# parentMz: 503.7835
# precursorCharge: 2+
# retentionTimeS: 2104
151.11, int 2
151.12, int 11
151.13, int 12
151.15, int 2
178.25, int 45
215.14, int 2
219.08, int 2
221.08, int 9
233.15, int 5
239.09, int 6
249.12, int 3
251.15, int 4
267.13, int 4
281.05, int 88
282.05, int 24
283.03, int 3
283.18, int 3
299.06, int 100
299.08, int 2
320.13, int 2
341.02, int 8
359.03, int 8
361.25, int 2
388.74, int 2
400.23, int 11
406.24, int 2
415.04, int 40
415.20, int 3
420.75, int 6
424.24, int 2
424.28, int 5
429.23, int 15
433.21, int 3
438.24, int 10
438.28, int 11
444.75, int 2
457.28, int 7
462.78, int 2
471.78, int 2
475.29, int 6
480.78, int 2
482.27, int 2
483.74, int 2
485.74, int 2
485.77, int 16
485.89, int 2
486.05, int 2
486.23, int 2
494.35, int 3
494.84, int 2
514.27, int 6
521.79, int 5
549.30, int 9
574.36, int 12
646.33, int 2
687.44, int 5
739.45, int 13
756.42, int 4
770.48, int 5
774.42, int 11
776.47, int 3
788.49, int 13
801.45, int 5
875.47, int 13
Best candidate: AM(+15.99)TLVNKTL (prob. 99%)
PTMs: oxidation on M2; Molecular formula: C43H79N11O14S; Theoretical neutral mass: 1005.5529 Da; Matched intensity: 19%; Bonds covered: 7 of 8; Source protein: FH1/FH2 domain-containing protein 3 (FHOD3, Q2V2M9); Residues: 265-273; Protein's organism: Homo sapiens; Precursor neutral mass: 1005.552 Da
Assignments:
y2-H2O 215.14
b2 219.08
y2 233.15
b3 320.13
y3 361.25
b4-H2O 415.20
b8-H2O^2 429.23
b4 433.21
b8^2 438.24
y4 475.29
b5-H2O 514.27
y5 574.36
b6 646.33
y6 687.44
y7-H2O 770.48
b7 774.42
y7 788.49
b8 875.47

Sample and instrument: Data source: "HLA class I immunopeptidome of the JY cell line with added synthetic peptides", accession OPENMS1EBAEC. Sample organism: Homo sapiens. Experimental condition: strain: JY cell line. These peptides were analyzed without prior protease digestion. The peptide ions were fragmented by CID.